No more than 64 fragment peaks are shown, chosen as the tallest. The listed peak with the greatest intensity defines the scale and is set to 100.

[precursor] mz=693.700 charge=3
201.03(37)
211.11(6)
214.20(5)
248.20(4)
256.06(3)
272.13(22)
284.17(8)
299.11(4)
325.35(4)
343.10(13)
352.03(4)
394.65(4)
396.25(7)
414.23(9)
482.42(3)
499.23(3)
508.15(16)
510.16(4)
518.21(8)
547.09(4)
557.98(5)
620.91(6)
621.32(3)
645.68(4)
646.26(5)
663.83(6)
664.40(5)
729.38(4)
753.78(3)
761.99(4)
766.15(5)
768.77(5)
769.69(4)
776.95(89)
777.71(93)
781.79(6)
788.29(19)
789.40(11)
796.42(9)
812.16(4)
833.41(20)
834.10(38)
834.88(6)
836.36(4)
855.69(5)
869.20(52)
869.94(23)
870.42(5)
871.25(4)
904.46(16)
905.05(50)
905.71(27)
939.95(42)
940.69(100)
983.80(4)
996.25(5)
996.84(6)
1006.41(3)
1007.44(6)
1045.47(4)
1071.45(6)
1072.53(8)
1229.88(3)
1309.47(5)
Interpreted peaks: {"b2": 201.03, "b3": 272.13, "b4": 343.10, "b5-H2O": 396.25, "b5": 414.23, "y4": 508.15, "y13(3+)": 518.21, "y11(2+)": 663.83, "y13(2+)": 776.95, "y14(2+)": 833.41, "y15(2+)": 869.20, "y16(2+)": 904.46, "y17(2+)": 939.95}
Peptide call: SLAAALPESSRPLYDGLYR
Match confidence: 0.99
Elemental formula: C93H147N25O29
Matched intensity: 37%
Backbone bonds with an ion: 7 of 18

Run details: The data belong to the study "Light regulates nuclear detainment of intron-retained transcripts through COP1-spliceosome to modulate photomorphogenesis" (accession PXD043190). Source species: Arabidopsis thaliana. The sample: genotype: DCS5 overexpression (YFP tag); treatment: immunoprecipitation bait DCS5 (YFP tag). Digestion: trypsin. The instrument was Orbitrap Fusion, and the fragmentation method was HCD. Fragment tolerance: 0.5 m/z.